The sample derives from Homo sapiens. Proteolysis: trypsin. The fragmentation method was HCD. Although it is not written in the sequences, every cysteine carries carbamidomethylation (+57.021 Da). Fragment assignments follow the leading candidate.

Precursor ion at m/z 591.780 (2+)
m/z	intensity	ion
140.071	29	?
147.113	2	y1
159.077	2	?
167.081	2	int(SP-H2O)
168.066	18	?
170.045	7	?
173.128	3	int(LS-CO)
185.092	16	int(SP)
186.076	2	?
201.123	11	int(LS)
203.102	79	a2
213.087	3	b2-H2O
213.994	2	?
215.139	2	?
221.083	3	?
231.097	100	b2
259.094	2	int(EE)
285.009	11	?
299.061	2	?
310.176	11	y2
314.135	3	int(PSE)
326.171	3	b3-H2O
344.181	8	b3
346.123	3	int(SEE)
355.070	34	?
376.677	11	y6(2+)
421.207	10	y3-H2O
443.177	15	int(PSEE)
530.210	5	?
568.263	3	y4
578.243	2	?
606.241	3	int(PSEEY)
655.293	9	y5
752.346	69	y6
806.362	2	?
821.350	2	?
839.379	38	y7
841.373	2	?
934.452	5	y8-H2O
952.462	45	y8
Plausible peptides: {"TELSPSEEYK": "confident, 99%"}
Mods: none
Elemental formula: C51H79N11O21
Monoisotopic mass: 1181.5452 Da
Matched intensity: 78%
Protein match: E3 ubiquitin-protein ligase CCNB1IP1 (CCNB1IP1, Q9NPC3)
Protein positions: 64-73
Species: Homo sapiens
Neutral mass: 1181.545 Da
Residues whose order the peaks leave open: T1-E2